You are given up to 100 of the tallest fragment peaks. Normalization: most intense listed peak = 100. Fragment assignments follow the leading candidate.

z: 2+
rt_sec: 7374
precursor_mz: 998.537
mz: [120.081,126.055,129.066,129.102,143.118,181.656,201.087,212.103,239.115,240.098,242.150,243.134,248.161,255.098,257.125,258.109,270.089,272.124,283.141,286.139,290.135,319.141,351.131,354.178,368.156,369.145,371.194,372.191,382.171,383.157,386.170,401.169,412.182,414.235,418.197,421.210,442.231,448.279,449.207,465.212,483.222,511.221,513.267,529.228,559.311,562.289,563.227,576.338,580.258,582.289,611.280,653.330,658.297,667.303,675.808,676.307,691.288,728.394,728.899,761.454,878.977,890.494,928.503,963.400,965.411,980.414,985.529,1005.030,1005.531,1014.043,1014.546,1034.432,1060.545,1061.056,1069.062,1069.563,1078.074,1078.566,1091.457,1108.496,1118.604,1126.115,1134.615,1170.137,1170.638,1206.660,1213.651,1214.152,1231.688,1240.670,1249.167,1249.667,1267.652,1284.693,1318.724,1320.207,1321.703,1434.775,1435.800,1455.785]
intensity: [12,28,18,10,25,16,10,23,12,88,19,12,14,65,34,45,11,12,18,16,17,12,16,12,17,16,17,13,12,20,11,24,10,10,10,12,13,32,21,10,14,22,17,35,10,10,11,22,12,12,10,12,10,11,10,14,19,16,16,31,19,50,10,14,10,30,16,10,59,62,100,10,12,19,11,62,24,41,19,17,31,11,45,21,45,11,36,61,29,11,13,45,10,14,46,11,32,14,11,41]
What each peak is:
ion	m/z
y10	1206.660
y11 +D	1321.703
y12 +I	1434.775
b3 +N(deam)GI	286.139
b4 +Y	449.207
b5 +I	562.289
y1-18	129.102
a4	421.210
immonium F	120.081
Putative peptide: N(deam)GIYIIDLQQTLTFIDK
Certainty: 40%
Neutral mass: 1995.059 Da

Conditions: The biological material was derived from Mycobacterium tuberculosis H37Rv. The digest was prepared with trypsin. Instrument | Orbitrap Eclipse.